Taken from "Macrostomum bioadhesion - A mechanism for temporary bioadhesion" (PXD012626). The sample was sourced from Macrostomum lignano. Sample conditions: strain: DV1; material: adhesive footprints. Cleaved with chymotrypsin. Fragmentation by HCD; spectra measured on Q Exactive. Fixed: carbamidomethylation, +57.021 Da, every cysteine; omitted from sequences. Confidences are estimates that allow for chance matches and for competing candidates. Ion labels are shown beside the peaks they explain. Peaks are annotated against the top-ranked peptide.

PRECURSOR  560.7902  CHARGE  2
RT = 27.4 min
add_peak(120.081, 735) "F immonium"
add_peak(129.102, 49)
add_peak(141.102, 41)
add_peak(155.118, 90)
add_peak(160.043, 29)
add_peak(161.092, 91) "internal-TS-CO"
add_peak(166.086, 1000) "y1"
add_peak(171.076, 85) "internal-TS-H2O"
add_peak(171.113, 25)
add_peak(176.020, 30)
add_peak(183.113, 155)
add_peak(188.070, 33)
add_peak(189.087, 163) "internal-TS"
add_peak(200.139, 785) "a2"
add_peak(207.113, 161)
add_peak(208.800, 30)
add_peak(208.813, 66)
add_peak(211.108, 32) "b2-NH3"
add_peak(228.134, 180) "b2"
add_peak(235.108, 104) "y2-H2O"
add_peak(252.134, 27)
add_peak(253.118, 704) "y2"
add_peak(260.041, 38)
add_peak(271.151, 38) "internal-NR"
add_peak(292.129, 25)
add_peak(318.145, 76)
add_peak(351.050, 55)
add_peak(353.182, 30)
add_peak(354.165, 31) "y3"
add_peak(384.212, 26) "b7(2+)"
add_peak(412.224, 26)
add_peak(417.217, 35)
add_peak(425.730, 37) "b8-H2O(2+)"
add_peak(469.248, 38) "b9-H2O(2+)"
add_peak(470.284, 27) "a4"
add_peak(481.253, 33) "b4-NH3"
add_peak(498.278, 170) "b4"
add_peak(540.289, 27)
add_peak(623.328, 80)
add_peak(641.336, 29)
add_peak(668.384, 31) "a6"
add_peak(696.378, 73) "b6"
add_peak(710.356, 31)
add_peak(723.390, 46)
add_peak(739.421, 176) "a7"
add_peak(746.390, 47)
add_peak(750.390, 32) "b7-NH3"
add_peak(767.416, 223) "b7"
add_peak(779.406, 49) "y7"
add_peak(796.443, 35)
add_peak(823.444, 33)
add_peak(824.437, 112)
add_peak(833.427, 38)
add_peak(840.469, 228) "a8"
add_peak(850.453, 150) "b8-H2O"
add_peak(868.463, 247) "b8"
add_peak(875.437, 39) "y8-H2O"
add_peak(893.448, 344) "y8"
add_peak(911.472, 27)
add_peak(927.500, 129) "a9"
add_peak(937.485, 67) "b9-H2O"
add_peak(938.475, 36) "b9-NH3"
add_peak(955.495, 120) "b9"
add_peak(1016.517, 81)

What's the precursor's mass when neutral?
1119.566 Da [(m/z − 1.00728) × 2].

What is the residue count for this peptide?
The peptide has 10 residues.

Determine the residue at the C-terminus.
F (phenylalanine).

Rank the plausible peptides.
NLNRPTATSF
Est. probability: 99%
Not ruled out: none close